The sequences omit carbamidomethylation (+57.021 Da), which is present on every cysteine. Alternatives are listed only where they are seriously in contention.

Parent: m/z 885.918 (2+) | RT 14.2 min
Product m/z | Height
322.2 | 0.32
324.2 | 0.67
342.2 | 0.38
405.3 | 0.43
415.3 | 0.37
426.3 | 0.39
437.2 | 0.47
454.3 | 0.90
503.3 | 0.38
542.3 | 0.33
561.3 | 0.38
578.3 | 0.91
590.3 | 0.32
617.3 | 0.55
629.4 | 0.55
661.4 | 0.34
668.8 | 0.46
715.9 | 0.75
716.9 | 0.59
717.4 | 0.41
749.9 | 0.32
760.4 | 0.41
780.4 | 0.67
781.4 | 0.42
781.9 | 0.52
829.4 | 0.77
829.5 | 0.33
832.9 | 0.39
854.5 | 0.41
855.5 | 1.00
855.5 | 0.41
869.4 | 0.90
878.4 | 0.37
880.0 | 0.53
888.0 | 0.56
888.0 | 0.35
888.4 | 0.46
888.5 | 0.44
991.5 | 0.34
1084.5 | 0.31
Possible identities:
* NPELYYHYIQESSK, 99%
Modified residues: none | Monoisotopic mass: 1769.8261 Da | Precursor neutral mass: 1769.821 Da | Order not shown by the fragments: N1-E3, Y8-I9, Q10-K14
What each peak is: y5 = 578.3; y7 +YI = 854.5; y8 +H = 991.5; y11^2 +LYY = 715.9; b4 = 454.3; b5 +Y = 617.3; b6 +Y = 780.4; b3-NH3 = 324.2; b4-NH3 = 437.2; b6 isotope = 781.4

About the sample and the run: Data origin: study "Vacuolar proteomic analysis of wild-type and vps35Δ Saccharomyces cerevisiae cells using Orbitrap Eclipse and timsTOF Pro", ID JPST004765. Material from Saccharomyces cerevisiae was analysed. Vacuoles isolated from stationary-phase yeast cells; label-free LC-MS/MS acquired on Orbitrap Eclipse and timsTOF Pro for cross-validation. Recorded for this sample: strain: BY4741; material: isolated vacuoles; genotype: vps35 deletion; time: stationary phase. The peptides come from proteins digested with trypsin. MS2 resolution: low (0.5 m/z tolerance).